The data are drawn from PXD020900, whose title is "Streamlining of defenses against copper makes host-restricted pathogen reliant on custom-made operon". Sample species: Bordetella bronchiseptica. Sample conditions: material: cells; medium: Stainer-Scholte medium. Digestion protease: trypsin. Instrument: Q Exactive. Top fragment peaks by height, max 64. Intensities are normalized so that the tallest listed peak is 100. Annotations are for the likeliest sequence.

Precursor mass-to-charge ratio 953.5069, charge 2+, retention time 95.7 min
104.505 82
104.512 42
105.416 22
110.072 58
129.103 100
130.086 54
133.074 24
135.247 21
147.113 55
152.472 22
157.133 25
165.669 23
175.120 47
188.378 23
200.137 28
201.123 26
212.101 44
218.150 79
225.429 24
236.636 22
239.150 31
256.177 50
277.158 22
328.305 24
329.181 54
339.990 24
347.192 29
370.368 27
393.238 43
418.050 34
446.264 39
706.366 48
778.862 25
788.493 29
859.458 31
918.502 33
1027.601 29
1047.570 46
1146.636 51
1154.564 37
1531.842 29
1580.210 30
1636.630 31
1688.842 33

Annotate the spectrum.
147.11 y1 +K, 218.15 y2 +A, 347.19 y3 +E, 446.26 y4 +V, 859.46 y8, 256.18 b2 +VR, 393.24 b3 +H, 706.37 b6 +PSE, 918.50 b8 +VL, 1047.57 b9 +Q[+0.9840], 1146.64 b10 +V, 1688.84 b15, 129.10 y1-18, 130.09 y1-17, 201.12 y2-17, 329.18 y3-18, 239.15 b2-17, 110.07 immonium H

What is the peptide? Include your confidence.
VRHPSEVLQ[+0.9840]VGQEVEAK
How sure: very high, 98%
Other candidates: none in contention

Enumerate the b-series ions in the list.
b2, b3, b6, b8, b9, b10 and b15.

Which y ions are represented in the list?
y1, y2, y3, y4 and y8.